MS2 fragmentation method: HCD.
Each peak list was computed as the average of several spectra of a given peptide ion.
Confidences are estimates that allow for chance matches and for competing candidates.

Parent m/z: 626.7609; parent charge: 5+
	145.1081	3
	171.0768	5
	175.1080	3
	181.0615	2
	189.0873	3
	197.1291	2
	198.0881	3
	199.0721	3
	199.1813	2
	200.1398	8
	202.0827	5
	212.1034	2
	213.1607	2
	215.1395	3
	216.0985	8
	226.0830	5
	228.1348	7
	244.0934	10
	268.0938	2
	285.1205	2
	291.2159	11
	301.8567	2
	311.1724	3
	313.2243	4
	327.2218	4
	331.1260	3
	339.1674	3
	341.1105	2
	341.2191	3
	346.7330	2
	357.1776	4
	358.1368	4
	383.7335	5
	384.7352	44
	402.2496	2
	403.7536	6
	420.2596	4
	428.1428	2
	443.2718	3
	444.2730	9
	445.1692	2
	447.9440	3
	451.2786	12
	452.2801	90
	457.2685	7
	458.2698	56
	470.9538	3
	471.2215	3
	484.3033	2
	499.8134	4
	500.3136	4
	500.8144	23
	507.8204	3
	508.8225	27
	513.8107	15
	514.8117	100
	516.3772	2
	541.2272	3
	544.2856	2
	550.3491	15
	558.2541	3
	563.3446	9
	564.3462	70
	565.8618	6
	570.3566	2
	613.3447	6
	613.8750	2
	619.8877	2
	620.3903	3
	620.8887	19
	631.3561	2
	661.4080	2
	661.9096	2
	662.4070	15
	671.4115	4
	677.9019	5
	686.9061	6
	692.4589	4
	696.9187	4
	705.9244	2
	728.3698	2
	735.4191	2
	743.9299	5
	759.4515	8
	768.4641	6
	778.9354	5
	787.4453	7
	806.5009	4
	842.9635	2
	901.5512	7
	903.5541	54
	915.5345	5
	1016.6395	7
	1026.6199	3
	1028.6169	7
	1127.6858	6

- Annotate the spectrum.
  291.22 = y1+ | 420.26 = y2+ | 692.46 = y3+ | 346.73 = y3++ | 806.50 = y4+ | 403.75 = y4++ | 903.55 = y5+ | 452.28 = y5++ | 301.86 = y5+++ | 1016.64 = y6+ | 508.82 = y6++ | 686.91 = y9++ | 743.93 = y10++ | 787.45 = y11++ | 516.38 = b2+ | 327.22 = b3++ | 768.46 = b4+ | 384.74 = b4++ | 915.53 = b5+ | 458.27 = b5++ | 1028.62 = b6+ | 514.81 = b6++ | 1127.69 = b7+ | 564.35 = b7++ | 620.89 = b8++ | 671.41 = b9++ | 447.94 = b9+++ | 402.25 = y2-H2O+ | 443.27 = y5-H2O++ | 499.81 = y6-H2O++ | 500.31 = y6-NH3++ | 613.88 = y8-NH3++ | 677.90 = y9-H2O++ | 735.42 = y10-NH3++ | 842.96 = y12-NH3++ | 662.41 = b9-H2O++ | 705.92 = b10-H2O++ | 171.08 = internal TS-H2O | 189.09 = internal TS | 197.13 = internal LT-H2O | 198.09 = internal SQ-H2O | 200.14 = internal NL-CO | 202.08 = internal SN | 212.10 = internal PN | 213.16 = internal LV | 215.14 = internal LT | 216.10 = internal SQ | 226.08 = internal NE-H2O | 228.13 = internal NL | 244.09 = internal NE | 331.13 = internal SNE | 339.17 = internal ENL-H2O | 341.22 = internal NLL | 357.18 = internal ENL | 358.14 = internal NEN | 445.17 = internal SNEN | 471.22 = internal NENL | 484.30 = internal PNK(itraq4) | 613.34 = internal PNK(itraq4)E | 145.11 = cleaved tag

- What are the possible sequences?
  (itraq4)-K(itraq4)VHDFLVLTSQSNENLLPNK(itraq4)EK(itraq4)
Match confidence: 99%

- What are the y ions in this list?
  y1, y2, y3, y4, y5, y6, y9, y10 and y11.

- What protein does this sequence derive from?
  High molecular weight rhoptry protein 2 (RhopH2, C0H571), residues 169 to 190.

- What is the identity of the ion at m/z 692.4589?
  The peak at m/z 692.4589 is assigned to y3+, which represents the last 3 residues (KEK), charge 1+.